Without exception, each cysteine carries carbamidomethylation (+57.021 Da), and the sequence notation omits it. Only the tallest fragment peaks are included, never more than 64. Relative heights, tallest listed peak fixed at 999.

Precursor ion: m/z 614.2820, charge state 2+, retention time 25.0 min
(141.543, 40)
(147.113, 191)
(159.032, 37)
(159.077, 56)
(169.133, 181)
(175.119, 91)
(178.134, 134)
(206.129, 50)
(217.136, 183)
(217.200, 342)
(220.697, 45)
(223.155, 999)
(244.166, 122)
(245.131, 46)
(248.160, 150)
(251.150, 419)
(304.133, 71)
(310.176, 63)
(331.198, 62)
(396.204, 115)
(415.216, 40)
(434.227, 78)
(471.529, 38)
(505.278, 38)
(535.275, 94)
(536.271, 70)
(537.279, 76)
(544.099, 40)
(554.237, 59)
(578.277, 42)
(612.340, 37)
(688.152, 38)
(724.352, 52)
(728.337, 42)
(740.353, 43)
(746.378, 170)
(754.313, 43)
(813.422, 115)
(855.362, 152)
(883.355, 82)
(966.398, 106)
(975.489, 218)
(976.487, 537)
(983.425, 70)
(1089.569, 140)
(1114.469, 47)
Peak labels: y(1)+ at 147.113 | a(2)+ at 217.136 | y(7)+ at 855.362 | y(8)-NH3+ at 966.398 | y(8)+ at 983.425 | y(2)+ at 310.176 | y(4)+ at 554.237 | y(9)+ at 1114.469 | b(2)+ at 245.131 | y(6)+ at 740.353
Top candidate: IMQDSVEDYK - high, 99%
PTMs: none | Molecular formula: C52H82N12O20S | Precursor mass error: +0.4 ppm | Bond coverage: 7 of 9 | Protein: KRT4 protein (KRT4, A4IFP2) | Neutral mass: 1226.549 Da | Residues the ladder does not order: S5-V6, E7-D8
Likely interfering peptide: DSREHEEPTTSEMAEETYSPK, 4+, precursor 614.02. Ions: y(2)+ at 244.166 | y(3)+ at 331.198 | y(6)+ at 724.352 | b(6)+ at 754.313 | b(7)+ at 883.355

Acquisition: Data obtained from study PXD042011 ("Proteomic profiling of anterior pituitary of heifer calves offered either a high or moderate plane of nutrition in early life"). Sample from Bos taurus. Sample conditions: material: anterior pituitary; treatment: high plane of nutrition; time: 21 weeks of age. Protease for the digest: trypsin. Mass spectrometer: Q Exactive HF. Fragmentation method: HCD.